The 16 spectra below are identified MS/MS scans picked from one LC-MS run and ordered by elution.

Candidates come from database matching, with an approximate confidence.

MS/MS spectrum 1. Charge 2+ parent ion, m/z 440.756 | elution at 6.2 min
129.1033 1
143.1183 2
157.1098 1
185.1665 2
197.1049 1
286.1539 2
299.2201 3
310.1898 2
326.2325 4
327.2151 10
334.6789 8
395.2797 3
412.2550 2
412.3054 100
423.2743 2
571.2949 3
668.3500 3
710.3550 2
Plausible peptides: {"IVPPANNR": 0.90}
Molecular formula: C38H65N13O11
Backbone bonds with an ion: 2 of 7
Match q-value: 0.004
From protein: Conserved protein (DEACI_2841, A0A8S0W416)
Organism: Acididesulfobacillus acetoxydans
Precursor neutral mass: 879.497 Da
Order taken from the database: I1-V2, P4-R8
What each peak is: 334.6789: y6++; 668.3500: y6; 571.2949: y5; 286.1539: y5++; 185.1665: a2; 157.1098: y1-H2O

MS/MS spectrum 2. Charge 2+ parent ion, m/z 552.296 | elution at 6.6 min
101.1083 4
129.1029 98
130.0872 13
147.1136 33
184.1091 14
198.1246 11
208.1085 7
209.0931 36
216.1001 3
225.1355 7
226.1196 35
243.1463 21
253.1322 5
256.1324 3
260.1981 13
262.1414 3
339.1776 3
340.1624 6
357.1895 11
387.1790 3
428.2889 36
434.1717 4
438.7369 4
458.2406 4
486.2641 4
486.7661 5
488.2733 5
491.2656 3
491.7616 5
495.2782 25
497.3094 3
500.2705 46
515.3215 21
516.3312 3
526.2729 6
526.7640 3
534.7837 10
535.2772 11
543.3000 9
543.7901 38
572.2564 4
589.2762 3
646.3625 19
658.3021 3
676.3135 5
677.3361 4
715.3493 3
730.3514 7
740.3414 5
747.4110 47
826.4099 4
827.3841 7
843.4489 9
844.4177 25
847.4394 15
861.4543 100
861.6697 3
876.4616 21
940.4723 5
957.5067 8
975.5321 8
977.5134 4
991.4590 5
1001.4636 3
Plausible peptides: {"NKNTMSPALK": 0.90}
Molecular formula: C46H82N14O15S
Backbone bonds with an ion: 8 of 9
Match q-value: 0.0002
From protein: Small acid-soluble spore protein, alpha/beta-type, conserved site (DEACI_1747, A0A8S0W4Q3)
Organism: Acididesulfobacillus acetoxydans
Precursor neutral mass: 1102.577 Da
Order taken from the database: P7-A8
What each peak is: 861.4543: y8; 129.1029: y1-H2O; 747.4110: y7; 543.7901: prec-NH3++; 428.2889: y4; 226.1196: b2-NH3; 147.1136: y1; 495.2782: y9++; 243.1463: b2; 515.3215: y5; 646.3625: y6; 130.0872: y1-NH3; 260.1981: y2; 357.1895: b3; 843.4489: y8-H2O; 543.3000: prec-H2O++; 225.1355: b2-H2O; 340.1624: b3-NH3; 486.7661: y9-NH3++; 676.3135: b6; 434.1717: int. NTMS; 572.2564: b5-NH3; 101.1083: immonium K; 458.2406: b4; 658.3021: b6-H2O; 256.1324: int. SPA; 497.3094: y5-H2O; 339.1776: b3-H2O; 589.2762: b5; 216.1001: int. NT

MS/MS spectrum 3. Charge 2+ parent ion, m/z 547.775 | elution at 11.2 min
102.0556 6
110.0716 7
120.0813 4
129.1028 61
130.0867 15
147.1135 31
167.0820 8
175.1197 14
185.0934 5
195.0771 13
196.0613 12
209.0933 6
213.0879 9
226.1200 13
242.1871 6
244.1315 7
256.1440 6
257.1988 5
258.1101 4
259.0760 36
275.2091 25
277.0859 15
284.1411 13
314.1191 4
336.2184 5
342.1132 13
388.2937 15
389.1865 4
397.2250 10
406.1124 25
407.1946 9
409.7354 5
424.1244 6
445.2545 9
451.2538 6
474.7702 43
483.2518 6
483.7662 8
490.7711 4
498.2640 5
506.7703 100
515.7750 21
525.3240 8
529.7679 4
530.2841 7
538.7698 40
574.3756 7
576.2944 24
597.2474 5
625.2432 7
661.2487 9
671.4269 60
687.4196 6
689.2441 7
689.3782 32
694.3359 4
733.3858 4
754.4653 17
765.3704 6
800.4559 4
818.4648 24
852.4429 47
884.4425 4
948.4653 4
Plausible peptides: {"EM(ox)M(ox)PWLKK": 0.99}
Molecular formula: C49H79N11O13S2
Backbone bonds with an ion: 7 of 7
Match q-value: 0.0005
From protein: Ketol-acid reductoisomerase (NADP(+)) (ilvC, A0A8S0XBV1)
Organism: Acididesulfobacillus acetoxydans
Precursor neutral mass: 1093.535 Da
Order taken from the database: none
What each peak is: 129.1028: y1-H2O; 671.4269: y5; 538.7698: prec-H2O++; 259.0760: b2-H2O; 147.1135: y1; 406.1124: b3-H2O; 275.2091: y2; 818.4648: y6; 515.7750: prec-CH4SO++; 754.4653: y6-CH4SO; 130.0867: y1-NH3; 388.2937: y3; 277.0859: b2; 397.2250: int. PWL; 213.0879: b2-CH4SO; 525.3240: int. PWLK; 574.3756: y4; 689.2441: b5-H2O; 483.2518: y7++; 102.0556: a1; 451.2538: y7-CH4SO++; 424.1244: b3; 409.7354: y6++; 257.1988: y2-H2O; 336.2184: y5++; 948.4653: y7-NH3; 884.4425: b7-CH4SO

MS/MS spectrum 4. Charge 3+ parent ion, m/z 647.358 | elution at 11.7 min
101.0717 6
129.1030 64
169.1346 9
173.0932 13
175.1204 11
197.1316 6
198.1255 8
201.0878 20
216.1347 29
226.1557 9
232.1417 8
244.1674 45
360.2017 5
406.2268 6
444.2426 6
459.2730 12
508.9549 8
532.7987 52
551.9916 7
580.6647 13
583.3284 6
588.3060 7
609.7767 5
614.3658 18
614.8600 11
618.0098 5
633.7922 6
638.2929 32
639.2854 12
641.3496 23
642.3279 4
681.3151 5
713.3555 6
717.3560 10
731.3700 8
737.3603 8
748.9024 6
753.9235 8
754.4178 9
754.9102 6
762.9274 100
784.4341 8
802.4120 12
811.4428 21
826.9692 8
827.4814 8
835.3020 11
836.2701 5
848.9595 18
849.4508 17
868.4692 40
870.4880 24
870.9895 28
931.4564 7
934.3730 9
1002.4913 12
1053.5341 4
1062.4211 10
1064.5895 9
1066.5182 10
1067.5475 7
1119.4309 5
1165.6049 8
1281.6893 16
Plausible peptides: {"AESKPAEVRESIAKAEPK": 0.90}
Molecular formula: C83H142N24O29
Backbone bonds with an ion: 7 of 17
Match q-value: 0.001
From protein: Beta-defensin antibiotic antimicrobial defensin beta signal defensin bd-32 defb-32 (DEACI_2519, A0A8S0W8J0)
Organism: Acididesulfobacillus acetoxydans
Precursor neutral mass: 1939.052 Da
Order taken from the database: A1-E2, P5-E7, V8-K14, P17-K18
What each peak is: 762.9274: y14++; 129.1030: y1-H2O; 244.1674: y2; 870.9895: y16++ isotope; 870.4880: y16++; 641.3496: prec-H2O+++; 201.0878: b2; 848.9595: b16++; 614.3658: y11++; 580.6647: y16+++; 173.0932: a2; 754.4178: y14-NH3++; 226.1557: y2-H2O; 784.4341: b15++; 826.9692: y15++; 753.9235: y14-H2O++; 444.2426: y4; 748.9024: b14++; 713.3555: b7

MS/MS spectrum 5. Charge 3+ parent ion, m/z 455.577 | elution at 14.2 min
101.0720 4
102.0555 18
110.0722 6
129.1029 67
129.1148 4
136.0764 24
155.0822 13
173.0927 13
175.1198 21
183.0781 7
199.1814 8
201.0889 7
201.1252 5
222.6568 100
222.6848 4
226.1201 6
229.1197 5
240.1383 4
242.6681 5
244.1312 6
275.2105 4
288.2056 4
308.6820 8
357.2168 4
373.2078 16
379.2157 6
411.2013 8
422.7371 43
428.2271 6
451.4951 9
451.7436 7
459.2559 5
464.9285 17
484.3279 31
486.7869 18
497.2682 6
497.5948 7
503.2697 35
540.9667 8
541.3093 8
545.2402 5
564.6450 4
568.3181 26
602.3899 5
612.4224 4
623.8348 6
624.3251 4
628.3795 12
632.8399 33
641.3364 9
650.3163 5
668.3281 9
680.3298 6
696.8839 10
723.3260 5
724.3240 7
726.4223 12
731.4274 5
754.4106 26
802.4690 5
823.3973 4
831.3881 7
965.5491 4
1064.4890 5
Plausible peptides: {"QAEAYAEDIVKK": 0.90}
Molecular formula: C60H97N15O21
Backbone bonds with an ion: 5 of 11
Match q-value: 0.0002
From protein: Archaeal/vacuolar-type H+-ATPase subunit H (DEACI_0853, A0A8S0W506)
Organism: Acididesulfobacillus acetoxydans
Precursor neutral mass: 1363.709 Da
Order taken from the database: Q1-A4, D8-V10
What each peak is: 129.1029: y1-H2O; 136.0764: immonium Y; 102.0555: immonium E; 183.0781: b2-NH3; 602.3899: y5; 802.4690: y7; 731.4274: y6; 545.2402: b5-H2O; 101.0720: a1; 357.2168: y6-H2O++; 965.5491: y8; 275.2105: y2

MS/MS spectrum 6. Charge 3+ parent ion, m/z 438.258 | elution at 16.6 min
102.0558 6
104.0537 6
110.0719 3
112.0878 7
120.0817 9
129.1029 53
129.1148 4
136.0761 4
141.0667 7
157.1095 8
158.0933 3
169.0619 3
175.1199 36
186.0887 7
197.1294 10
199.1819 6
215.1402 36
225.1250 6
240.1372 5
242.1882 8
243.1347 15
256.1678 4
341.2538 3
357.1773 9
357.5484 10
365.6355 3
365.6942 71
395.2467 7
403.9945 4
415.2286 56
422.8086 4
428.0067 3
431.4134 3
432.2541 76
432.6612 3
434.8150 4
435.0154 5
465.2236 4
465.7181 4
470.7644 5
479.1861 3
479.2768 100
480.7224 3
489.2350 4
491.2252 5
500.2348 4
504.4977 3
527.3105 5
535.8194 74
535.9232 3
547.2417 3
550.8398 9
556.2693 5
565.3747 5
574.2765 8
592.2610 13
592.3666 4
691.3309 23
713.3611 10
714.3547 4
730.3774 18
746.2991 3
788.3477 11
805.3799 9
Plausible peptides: {"ELIKVPGMNRR": 0.99}
Molecular formula: C56H101N19O15S
Backbone bonds with an ion: 6 of 10
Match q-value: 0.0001
From protein: N-acetylmuramoyl-L-alanine amidase (DEACI_0509, A0A8S0Y1S1)
Organism: Acididesulfobacillus acetoxydans
Precursor neutral mass: 1311.752 Da
Order taken from the database: P6-R10
What each peak is: 479.2768: y8++; 432.2541: prec-H2O+++; 535.8194: y9++; 365.6942: y6++; 415.2286: y7++; 215.1402: a2; 175.1199: y1; 730.3774: y6; 243.1347: b2; 357.5484: y9+++; 197.1294: int. VP; 713.3611: y6-NH3; 357.1773: y6-NH3++; 157.1095: y1-H2O; 242.1882: int. IK; 112.0878: immonium R-NH3; 102.0558: a1; 104.0537: immonium M; 225.1250: b2-H2O; 565.3747: b5-H2O; 556.2693: int. PGMNR; 470.7644: y8-NH3++; 527.3105: y9-NH3++; 592.3666: y10++; 129.1148: immonium R; 158.0933: y1-NH3; 341.2538: int. IKV

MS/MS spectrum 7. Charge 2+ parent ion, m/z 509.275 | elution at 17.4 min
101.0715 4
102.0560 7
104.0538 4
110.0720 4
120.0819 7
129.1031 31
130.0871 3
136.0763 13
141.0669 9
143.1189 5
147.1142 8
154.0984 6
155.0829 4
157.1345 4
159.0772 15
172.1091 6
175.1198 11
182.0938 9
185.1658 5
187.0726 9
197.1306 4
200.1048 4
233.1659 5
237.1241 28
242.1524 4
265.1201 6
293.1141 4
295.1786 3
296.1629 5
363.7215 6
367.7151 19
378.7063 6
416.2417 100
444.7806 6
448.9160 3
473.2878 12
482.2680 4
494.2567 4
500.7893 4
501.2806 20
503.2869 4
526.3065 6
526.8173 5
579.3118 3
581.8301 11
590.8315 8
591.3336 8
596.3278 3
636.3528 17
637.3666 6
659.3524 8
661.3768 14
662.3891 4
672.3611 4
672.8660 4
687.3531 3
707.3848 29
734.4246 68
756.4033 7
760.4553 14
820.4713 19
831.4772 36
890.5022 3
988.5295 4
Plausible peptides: {"GEPPVRYLS": 0.99}
Molecular formula: C46H72N12O14
Backbone bonds with an ion: 4 of 8
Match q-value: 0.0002
From protein: Uncharacterized protein (DEACI_2483, A0A8S0WPB7)
Organism: Acididesulfobacillus acetoxydans
Precursor neutral mass: 1016.535 Da
Order taken from the database: G1-E2, V5-R6, Y7-S9
What each peak is: 416.2417: y7++; 734.4246: y6; 831.4772: y7; 367.7151: y6++; 636.3528: b6; 159.0772: a2; 136.0763: immonium Y; 187.0726: b2; 102.0560: immonium E; 637.3666: y5; 197.1306: int. PV

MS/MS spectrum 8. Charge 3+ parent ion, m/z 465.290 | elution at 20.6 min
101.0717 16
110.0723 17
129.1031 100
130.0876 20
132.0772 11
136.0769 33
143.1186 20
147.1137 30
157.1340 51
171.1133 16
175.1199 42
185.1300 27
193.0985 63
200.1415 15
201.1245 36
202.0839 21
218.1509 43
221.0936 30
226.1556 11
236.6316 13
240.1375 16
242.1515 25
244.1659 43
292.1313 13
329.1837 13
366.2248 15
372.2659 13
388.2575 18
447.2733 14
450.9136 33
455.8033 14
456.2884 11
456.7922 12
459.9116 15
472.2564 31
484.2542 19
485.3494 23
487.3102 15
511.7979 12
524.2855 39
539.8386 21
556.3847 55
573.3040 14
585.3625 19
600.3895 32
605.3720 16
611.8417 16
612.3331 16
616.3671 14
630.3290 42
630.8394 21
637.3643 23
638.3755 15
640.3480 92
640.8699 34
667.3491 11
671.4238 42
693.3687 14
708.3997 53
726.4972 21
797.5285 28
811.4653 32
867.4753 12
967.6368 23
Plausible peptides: {"LANQGLAGLALKPK": 0.99}
Molecular formula: C63H112N18O17
Backbone bonds with an ion: 10 of 13
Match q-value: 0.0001
From protein: PucR C-terminal helix-turn-helix domain protein (DEACI_1609, A0A8S0XB98)
Organism: Acididesulfobacillus acetoxydans
Precursor neutral mass: 1392.848 Da
Order taken from the database: L1-A2, N3-Q4, G8-L9
What each peak is: 129.1031: y1-H2O; 556.3847: y5; 157.1340: a2; 244.1659: y2; 147.1137: y1; 797.5285: y8; 185.1300: b2; 242.1515: int. GLA; 485.3494: y4; 967.6368: y10; 726.4972: y7; 539.8386: y11-NH3++; 130.0876: y1-NH3; 484.2542: b5; 101.0717: immonium Q; 605.3720: y12++; 372.2659: y3; 226.1556: y2-H2O

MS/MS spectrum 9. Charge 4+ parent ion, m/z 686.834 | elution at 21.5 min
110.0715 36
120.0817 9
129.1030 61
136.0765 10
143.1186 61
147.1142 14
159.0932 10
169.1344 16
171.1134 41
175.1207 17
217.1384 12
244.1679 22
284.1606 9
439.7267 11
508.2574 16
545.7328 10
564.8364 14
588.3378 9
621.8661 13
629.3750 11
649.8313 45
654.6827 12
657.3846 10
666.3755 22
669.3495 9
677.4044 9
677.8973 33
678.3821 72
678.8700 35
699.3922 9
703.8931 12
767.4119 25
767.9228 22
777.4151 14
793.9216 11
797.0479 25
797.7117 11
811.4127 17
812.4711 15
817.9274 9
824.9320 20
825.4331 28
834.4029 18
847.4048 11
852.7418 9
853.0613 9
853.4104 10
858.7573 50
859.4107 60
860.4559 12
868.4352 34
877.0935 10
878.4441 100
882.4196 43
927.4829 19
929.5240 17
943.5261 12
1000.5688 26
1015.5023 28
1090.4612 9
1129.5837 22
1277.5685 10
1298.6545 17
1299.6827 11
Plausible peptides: {"VAGQNEEYHYALAPVSHPINYSER": 0.90}
Molecular formula: C122H178N34O39
Backbone bonds with an ion: 9 of 23
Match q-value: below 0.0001
From protein: Arginine repressor (argR, A0A8S0W3Y6)
Organism: Acididesulfobacillus acetoxydans
Precursor neutral mass: 2743.307 Da
Order taken from the database: G3-Q4, N5-Y8, H9-Y10, A11-A13, P14-S16, P18-E23
What each peak is: 878.4441: y7; 143.1186: a2; 858.7573: y22+++; 649.8313: y11++; 882.4196: y23+++; 171.1134: b2; 110.0715: immonium H; 1015.5023: y8; 797.0479: y20+++; 927.4829: y16++; 1298.6545: y11; 175.1207: y1; 508.2574: y8++; 777.4151: y14++; 439.7267: y7++; 136.0765: immonium Y; 284.1606: int. PVS

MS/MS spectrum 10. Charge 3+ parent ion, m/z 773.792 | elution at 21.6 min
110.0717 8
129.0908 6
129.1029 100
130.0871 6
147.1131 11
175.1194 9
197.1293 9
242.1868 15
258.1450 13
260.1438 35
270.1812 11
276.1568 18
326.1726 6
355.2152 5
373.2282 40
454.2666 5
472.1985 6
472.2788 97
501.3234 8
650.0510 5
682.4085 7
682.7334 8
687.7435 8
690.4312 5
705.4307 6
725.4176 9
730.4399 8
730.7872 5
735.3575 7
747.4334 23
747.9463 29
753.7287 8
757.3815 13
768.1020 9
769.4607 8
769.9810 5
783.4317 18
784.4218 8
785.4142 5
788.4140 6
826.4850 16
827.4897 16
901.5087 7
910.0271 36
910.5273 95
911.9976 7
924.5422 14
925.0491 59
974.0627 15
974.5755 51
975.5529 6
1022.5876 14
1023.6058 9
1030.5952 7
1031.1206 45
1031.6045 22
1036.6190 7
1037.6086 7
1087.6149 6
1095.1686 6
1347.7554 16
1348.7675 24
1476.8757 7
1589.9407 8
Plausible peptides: {"MKIKPLDDRVLVKPVDPVEK": 0.90}
Molecular formula: C105H183N27O29S
Backbone bonds with an ion: 8 of 19
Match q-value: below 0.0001
From protein: Co-chaperonin GroES (groES, A0A8S0X5N0)
Organism: Acididesulfobacillus acetoxydans
Precursor neutral mass: 2318.354 Da
Order taken from the database: M1-K2, P5-D7, D8-K13, P14-D16, P17-V18
What each peak is: 129.1029: y1-H2O; 472.2788: y4; 373.2282: b3; 910.0271: y16++; 260.1438: b2; 747.4334: y13++; 783.4317: y7; 276.1568: y2; 827.4897: b7 isotope; 826.4850: b7; 974.0627: y17++; 1022.5876: b18++; 924.5422: b16++; 258.1450: y2-H2O; 147.1131: y1; 768.1020: prec-NH3+++; 501.3234: b4; 901.5087: y16-NH3++; 1030.5952: y18++; 130.0871: y1-NH3; 326.1726: int. PLD; 454.2666: y4-H2O; 355.2152: b3-H2O

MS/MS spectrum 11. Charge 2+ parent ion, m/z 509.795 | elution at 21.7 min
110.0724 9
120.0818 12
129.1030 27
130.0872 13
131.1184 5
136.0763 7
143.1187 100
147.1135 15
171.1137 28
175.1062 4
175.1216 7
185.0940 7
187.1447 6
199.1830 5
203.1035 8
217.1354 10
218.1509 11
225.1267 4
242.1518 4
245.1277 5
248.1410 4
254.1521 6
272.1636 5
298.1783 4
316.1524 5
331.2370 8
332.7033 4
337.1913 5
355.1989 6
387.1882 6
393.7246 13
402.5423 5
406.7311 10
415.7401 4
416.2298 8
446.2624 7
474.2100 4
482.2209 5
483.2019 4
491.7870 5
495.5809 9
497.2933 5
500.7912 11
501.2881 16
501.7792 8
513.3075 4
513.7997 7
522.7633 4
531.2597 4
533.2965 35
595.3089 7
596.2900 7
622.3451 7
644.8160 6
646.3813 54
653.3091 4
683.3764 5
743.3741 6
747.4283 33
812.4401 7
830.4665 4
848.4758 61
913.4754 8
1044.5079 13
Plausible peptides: {"GITTISDLAK": 0.99}
Molecular formula: C44H79N11O16
Backbone bonds with an ion: 8 of 9
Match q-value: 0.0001
From protein: Glycine betaine/carnitine/choline-binding protein OpuCC (DEACI_1368, A0A8S0X4S2)
Organism: Acididesulfobacillus acetoxydans
Precursor neutral mass: 1017.575 Da
Order taken from the database: G1-I2
What each peak is: 143.1187: a2; 848.4758: y8; 646.3813: y6; 533.2965: y5; 747.4283: y7; 171.1137: b2; 129.1030: y1-H2O; 147.1135: y1; 130.0872: y1-NH3; 500.7912: prec-H2O++; 218.1509: y2; 416.2298: y8-NH3++; 203.1035: int. TT; 331.2370: y3; 446.2624: y4; 185.0940: int. TT-H2O; 355.1989: b4-H2O; 387.1882: int. SDLA; 254.1521: b3-H2O; 272.1636: b3; 316.1524: int. ISD; 415.7401: y8-H2O++; 830.4665: y8-H2O

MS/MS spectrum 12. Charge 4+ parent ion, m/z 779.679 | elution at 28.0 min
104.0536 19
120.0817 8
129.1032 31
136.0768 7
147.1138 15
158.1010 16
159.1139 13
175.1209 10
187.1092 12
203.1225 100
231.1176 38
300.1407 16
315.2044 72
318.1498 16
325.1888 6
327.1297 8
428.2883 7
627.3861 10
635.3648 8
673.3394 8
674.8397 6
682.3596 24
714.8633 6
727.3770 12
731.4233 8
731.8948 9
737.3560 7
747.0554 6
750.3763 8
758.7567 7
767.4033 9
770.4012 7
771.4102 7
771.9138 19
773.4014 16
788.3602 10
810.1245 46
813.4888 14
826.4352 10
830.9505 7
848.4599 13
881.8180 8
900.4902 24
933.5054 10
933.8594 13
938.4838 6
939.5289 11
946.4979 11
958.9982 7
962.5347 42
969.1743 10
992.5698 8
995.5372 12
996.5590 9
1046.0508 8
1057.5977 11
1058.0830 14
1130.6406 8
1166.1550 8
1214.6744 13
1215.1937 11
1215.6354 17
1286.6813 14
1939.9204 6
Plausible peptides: {"MVSVGVDPAGPTKDVTYGSVTLKGSQIIPAK": 0.90}
Molecular formula: C138H231N35O44S
Backbone bonds with an ion: 12 of 30
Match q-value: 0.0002
From protein: Uncharacterized protein (DEACI_2526, A0A8S0XC10)
Organism: Acididesulfobacillus acetoxydans
Precursor neutral mass: 3114.687 Da
Order taken from the database: M1-V2, G5-V6, G10-V15, T16-K23, G24-I27, P29-A30
What each peak is: 203.1225: a2; 315.2044: y3; 810.1245: y24+++; 962.5347: y29+++; 231.1176: b2; 129.1032: y1-H2O; 900.4902: y27+++; 104.0536: immonium M; 1215.6354: b25-NH3++; 300.1407: b3-H2O; 318.1498: b3; 147.1138: y1; 813.4888: y8; 848.4599: y25+++; 159.1139: int. VS-CO; 1214.6744: y24++; 187.1092: int. VS; 727.3770: b15++; 1130.6406: y22++; 1166.1550: y23++; 428.2883: y4; 136.0768: immonium Y

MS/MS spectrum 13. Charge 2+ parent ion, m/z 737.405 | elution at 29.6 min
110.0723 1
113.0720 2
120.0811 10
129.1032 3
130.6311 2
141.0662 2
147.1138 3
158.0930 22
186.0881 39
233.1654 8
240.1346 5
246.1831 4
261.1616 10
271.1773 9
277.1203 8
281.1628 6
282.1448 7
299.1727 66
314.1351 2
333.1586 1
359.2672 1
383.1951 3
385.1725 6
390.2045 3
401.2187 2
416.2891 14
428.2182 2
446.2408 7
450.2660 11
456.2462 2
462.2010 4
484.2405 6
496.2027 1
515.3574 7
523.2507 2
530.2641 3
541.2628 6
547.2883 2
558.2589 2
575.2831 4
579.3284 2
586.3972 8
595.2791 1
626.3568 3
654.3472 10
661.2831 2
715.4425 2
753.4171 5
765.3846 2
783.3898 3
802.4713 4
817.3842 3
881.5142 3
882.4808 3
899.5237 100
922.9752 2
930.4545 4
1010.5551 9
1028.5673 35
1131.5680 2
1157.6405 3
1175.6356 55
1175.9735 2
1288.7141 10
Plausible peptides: {"NALFEPSEAVGIVK": 0.99}
Molecular formula: C67H108N16O21
Backbone bonds with an ion: 12 of 13
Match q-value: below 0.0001
From protein: Large ribosomal subunit protein uL1 (rplA, A0A8S0X3I8)
Organism: Acididesulfobacillus acetoxydans
Precursor neutral mass: 1472.795 Da
Order taken from the database: N1-A2
What each peak is: 899.5237: y9; 299.1727: b3; 1175.6356: y11; 186.0881: b2; 1028.5673: y10; 158.0930: a2; 416.2891: y4; 450.2660: y9++; 261.1616: int. LF; 120.0811: immonium F; 1288.7141: y12; 1010.5551: y10-H2O; 271.1773: a3; 233.1654: int. LF-CO; 586.3972: y6; 277.1203: int. FE; 282.1448: b3-NH3; 446.2408: b4; 515.3574: y5; 484.2405: int. PSEAV; 385.1725: int. PSEA; 541.2628: int. PSEAVG; 281.1628: b3-H2O; 575.2831: b5; 802.4713: y8; 246.1831: y2; 390.2045: int. LFE; 147.1138: y1; 129.1032: y1-H2O; 881.5142: y9-H2O; 715.4425: y7; 558.2589: b5-NH3; 314.1351: int. EPS; 547.2883: a5; 359.2672: y3

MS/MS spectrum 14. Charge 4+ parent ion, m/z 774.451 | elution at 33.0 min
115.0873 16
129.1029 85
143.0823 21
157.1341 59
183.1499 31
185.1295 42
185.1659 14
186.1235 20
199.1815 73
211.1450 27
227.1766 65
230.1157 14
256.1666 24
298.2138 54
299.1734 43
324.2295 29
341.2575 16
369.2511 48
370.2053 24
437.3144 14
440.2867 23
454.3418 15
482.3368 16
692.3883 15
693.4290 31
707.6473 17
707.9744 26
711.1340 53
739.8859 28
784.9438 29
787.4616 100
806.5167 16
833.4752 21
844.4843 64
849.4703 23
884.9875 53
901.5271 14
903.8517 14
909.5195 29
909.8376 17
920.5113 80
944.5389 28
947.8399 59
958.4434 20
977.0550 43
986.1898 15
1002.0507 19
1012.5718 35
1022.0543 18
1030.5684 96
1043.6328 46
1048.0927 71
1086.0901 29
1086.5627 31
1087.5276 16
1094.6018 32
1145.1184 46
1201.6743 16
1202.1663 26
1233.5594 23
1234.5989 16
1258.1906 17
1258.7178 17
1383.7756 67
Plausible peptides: {"ALNAPILLTQGDSLNPYTQAELKRLQVK": 0.90}
Molecular formula: C138H232N38O42
Backbone bonds with an ion: 12 of 27
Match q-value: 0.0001
From protein: Cell wall binding repeat 2 (DEACI_2069, A0A8S0WA60)
Organism: Acididesulfobacillus acetoxydans
Precursor neutral mass: 3093.775 Da
Order taken from the database: A1-L2, P5-I6, S13-L14, P16-K28
What each peak is: 787.4616: y13++; 1030.5684: y18++; 129.1029: y1-H2O; 844.4843: y14++; 157.1341: a2; 1145.1184: y20++; 299.1734: b3; 185.1295: b2; 1094.6018: y19++; 693.4290: b7; 1086.0901: y19-NH3++; 324.2295: int. PIL; 944.5389: y16++; 1202.1663: y21++ isotope; 370.2053: b4; 1002.0507: y17++; 1022.0543: y18-NH3++; 1258.1906: y22++; 1201.6743: y21++; 806.5167: b8; 437.3144: int. PILL
Probable second peptide in the scan: LLAALAAEGKPQDPLFQQIVAK (3+, m/z 774.45): 227.1766: b2; 298.2138: b3; 369.2511: b4; 482.3368: b5; 1043.6328: y9; 1383.7756: y12

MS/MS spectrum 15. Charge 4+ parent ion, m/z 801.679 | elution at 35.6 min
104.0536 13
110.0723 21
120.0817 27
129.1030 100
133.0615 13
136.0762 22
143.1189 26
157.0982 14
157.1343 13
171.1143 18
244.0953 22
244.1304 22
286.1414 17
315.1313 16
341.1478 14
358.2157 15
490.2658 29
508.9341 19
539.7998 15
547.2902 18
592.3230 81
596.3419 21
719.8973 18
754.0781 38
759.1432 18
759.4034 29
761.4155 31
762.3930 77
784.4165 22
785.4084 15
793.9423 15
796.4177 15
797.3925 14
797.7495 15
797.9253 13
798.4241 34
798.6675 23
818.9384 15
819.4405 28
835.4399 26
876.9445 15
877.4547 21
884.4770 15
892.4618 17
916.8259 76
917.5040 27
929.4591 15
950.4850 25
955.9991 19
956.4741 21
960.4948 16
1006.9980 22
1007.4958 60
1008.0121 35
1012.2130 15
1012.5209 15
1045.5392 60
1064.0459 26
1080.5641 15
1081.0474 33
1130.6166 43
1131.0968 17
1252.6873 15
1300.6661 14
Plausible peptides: {"GLDIDKVTHVINFDIPQDPEGYVHRIGR": 0.90}
Molecular formula: C143H223N41O43
Backbone bonds with an ion: 8 of 27
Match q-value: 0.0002
From protein: ATP-dependent RNA helicase CshA (DEACI_0370, A0A8S0Y3W4)
Organism: Acididesulfobacillus acetoxydans
Precursor neutral mass: 3202.687 Da
Order taken from the database: G1-L2, I4-H9, N12-D14, P16-D18, P19-R28
What each peak is: 592.3230: y10++; 762.3930: y13++; 490.2658: b9++; 819.4405: y14++ isotope; 120.0817: immonium F; 143.1189: a2; 136.0762: immonium Y; 1006.9980: y17++; 784.4165: b14++; 596.3419: b11++; 110.0723: immonium H; 759.1432: y26++++; 171.1143: b2; 286.1414: b3; 818.9384: y14++; 539.7998: b10++; 341.1478: int. PQD

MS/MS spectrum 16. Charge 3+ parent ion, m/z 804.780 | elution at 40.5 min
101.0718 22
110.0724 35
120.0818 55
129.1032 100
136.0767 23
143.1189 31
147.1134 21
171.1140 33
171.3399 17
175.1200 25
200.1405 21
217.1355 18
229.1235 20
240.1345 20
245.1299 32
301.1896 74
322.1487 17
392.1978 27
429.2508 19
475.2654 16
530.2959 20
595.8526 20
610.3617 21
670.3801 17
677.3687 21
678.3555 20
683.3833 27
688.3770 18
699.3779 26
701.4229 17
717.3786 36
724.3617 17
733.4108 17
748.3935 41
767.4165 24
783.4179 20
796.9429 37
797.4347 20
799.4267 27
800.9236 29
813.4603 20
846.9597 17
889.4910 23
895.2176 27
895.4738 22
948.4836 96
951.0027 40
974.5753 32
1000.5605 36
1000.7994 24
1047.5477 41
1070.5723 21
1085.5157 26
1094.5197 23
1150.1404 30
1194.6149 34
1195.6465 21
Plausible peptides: {"KIEKFLSQPFFVAEAFTGAPGK": 0.90}
Molecular formula: C116H174N26O30
Backbone bonds with an ion: 10 of 21
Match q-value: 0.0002
From protein: ATP synthase subunit beta (atpD, A0A8S0XAE2)
Organism: Acididesulfobacillus acetoxydans
Precursor neutral mass: 2411.318 Da
Order taken from the database: K1-Q8, P9-F10, A13-E14, G18-A19, P20-G21
What each peak is: 129.1032: y1-H2O; 948.4836: y10; 301.1896: y3; 120.0818: immonium F; 1047.5477: y11; 748.3935: y8; 1194.6149: y12; 974.5753: b8; 683.3833: b11++; 392.1978: int. PFF; 101.0718: immonium Q; 147.1134: y1; 677.3687: y7; 530.2959: y6; 429.2508: y5

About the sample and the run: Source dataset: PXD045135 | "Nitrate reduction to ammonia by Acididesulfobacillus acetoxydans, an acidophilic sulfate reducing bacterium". This one is from Acididesulfobacillus acetoxydans. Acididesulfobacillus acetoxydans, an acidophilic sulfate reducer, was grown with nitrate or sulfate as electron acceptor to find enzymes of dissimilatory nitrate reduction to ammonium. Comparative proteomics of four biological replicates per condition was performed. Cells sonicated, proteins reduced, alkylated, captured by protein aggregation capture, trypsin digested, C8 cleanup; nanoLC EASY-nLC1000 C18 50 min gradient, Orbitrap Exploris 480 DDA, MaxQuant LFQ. Sample details: strain: DSM 29876; material: cells; medium: anoxic basal medium with glycerol and yeast extract; time: mid-exponential phase; treatment: sulfate as electron acceptor (20 mM sulfate). The protease here was trypsin. Setup: Orbitrap Exploris 480, HCD.